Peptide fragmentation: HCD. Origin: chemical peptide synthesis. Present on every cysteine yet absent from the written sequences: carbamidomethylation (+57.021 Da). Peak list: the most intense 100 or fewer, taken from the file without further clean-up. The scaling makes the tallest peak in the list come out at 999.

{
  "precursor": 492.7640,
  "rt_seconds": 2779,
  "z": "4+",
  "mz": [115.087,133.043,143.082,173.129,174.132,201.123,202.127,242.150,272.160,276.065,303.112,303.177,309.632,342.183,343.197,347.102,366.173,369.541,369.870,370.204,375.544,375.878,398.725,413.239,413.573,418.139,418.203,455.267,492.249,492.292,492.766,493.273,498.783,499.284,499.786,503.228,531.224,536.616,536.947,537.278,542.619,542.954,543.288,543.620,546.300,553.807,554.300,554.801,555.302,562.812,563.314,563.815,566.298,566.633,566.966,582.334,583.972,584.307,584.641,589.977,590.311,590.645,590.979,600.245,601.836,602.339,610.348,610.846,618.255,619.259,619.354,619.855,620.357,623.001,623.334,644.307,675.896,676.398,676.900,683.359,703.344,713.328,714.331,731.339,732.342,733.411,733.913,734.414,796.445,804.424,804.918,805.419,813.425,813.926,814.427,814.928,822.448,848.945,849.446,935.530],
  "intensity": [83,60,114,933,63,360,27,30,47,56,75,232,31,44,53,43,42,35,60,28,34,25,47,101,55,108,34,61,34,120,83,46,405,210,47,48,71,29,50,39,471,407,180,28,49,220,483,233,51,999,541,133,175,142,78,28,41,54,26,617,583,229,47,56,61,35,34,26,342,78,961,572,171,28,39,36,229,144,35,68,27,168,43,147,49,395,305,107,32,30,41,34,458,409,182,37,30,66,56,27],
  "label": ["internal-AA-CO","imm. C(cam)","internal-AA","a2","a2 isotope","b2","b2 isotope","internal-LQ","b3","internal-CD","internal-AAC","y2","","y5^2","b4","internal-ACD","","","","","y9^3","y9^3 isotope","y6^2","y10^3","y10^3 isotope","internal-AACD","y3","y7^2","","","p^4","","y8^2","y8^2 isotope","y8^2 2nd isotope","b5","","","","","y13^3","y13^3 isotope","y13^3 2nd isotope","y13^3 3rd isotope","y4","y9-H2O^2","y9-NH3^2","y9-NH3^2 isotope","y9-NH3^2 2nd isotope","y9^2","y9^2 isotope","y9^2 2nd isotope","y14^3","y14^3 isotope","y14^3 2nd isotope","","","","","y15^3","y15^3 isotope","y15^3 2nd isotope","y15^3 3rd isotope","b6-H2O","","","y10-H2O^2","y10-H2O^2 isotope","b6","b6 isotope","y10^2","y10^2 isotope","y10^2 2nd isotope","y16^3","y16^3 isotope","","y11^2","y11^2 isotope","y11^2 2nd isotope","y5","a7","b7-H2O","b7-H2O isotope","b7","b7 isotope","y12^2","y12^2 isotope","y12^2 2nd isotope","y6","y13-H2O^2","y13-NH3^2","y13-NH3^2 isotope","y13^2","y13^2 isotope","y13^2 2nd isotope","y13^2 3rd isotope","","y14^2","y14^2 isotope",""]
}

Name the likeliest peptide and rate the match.
TVAACDLLQSLLHKDQR
How sure: 0.99

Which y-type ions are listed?
y2, y3, y4, y5, y6, y7, y8, y9, y10, y11, y12, y13, y14, y15 and y16.

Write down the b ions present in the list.
b2, b3, b4, b5, b6 and b7.

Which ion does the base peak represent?
That peak, m/z 562.812, is y9^2: the last 9 residues (QSLLHKDQR), charge 2+.